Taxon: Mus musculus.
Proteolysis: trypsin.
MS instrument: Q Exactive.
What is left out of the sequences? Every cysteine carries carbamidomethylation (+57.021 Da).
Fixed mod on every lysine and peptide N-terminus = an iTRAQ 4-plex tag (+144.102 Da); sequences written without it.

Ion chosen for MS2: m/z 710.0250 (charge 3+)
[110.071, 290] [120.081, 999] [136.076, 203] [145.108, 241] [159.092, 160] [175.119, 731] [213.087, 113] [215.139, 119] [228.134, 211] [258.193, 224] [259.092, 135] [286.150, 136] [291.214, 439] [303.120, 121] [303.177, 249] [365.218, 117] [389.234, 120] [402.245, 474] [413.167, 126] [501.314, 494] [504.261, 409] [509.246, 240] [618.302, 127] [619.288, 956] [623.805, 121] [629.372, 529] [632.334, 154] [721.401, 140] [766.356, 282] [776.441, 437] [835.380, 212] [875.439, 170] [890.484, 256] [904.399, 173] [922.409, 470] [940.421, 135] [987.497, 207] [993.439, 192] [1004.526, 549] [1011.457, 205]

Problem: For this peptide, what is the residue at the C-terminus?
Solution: Arginine (R).

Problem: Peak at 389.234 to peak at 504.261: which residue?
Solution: Delta = 115.027; match: asparagine (N) with deamidation (residue mass 115.027).

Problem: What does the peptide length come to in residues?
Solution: 17 residues long.

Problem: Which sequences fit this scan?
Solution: LMN[+0.9840]DFSSALNNFQVVQR (prob. 99%)

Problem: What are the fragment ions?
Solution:
175.119  y1
303.177  y2
402.245  y3
501.314  y4
629.372  y5
776.441  y6
890.484  y7
1004.526  y8
258.193  b1
389.234  b2
504.261  b3
619.288  b4
766.356  b5
940.421  b7
1011.457  b8
286.150  y2-NH3
987.497  y8-NH3
835.380  b6-H2O
922.409  b7-H2O
993.439  b8-H2O
228.134  internal-LN
120.081  imm F
145.108  tag ion